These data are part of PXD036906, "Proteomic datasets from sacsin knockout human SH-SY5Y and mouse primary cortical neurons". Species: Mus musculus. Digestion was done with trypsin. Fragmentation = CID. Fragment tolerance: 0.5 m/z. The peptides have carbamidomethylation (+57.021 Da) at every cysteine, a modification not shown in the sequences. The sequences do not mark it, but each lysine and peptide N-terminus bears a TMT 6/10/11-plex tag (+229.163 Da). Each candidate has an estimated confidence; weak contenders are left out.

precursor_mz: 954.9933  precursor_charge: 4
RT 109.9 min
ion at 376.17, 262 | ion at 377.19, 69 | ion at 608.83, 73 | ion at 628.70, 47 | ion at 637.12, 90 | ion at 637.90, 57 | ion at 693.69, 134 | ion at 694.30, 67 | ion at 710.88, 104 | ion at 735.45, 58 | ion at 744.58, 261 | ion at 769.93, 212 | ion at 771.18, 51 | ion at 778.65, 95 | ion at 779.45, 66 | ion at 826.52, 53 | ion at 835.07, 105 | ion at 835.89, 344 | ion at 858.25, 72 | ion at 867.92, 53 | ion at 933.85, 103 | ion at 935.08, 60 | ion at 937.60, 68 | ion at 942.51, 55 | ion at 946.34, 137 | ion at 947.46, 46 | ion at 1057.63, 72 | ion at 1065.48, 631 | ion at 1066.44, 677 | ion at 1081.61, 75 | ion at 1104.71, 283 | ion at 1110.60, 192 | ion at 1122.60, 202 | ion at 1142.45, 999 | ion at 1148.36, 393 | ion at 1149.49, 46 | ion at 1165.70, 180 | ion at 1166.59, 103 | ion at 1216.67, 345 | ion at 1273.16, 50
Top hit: EDWVVDNEGLTSLPCQFEQSIVHSLQSLK
Reliability: fairly high, 90%
Chemical formula: C163[13C]8H268N40[15N]2O54S | Theoretical neutral mass: 3815.9446 Da | Mass error: -0.1 ppm | Measured neutral mass: 3815.944 Da
Fragment assignments: 376.17 y1; 1065.48 y16^2+; 710.88 y16^3+; 1165.70 y18^2+; 867.92 y21^3+; 858.25 b5; 693.69 b10^2+; 744.58 b11^2+; 1110.60 b17^2+; 1122.60 y8-H2O or y17^2+; 377.19 y1 isotope